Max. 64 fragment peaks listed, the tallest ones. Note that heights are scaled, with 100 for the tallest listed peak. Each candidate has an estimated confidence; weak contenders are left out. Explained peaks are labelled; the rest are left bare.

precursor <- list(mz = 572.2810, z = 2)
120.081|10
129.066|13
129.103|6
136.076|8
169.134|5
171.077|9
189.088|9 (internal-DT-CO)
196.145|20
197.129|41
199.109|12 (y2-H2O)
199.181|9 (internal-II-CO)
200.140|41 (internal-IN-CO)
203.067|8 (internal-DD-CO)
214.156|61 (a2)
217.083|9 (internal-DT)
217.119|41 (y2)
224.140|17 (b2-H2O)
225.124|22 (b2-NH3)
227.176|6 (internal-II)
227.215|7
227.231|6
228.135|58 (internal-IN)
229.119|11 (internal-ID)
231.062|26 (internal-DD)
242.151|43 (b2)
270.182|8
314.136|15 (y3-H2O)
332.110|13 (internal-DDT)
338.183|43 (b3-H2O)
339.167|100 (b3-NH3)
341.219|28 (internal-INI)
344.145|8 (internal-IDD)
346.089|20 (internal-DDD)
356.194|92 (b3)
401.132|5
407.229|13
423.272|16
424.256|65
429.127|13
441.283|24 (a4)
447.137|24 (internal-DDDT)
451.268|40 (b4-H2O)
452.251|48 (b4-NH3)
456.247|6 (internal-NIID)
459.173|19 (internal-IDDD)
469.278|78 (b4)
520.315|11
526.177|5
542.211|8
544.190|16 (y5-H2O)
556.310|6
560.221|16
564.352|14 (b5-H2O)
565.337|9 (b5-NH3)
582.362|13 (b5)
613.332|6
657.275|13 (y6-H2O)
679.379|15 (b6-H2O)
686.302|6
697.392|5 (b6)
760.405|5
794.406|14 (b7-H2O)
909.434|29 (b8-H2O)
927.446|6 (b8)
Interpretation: QINIIDDDTP
Match confidence: confident, 99%
Mods: none; Elemental formula: C48H78N12O20; Precursor mass error: +1.7 ppm; Neutral mass: 1142.547 Da; Stretches of unproven order: Q1-I2, T9-P10

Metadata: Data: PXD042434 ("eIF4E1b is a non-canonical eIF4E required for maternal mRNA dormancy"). The sample is from Danio rerio. The protein sample was treated with trypsin for digestion. Fragmentation used: HCD.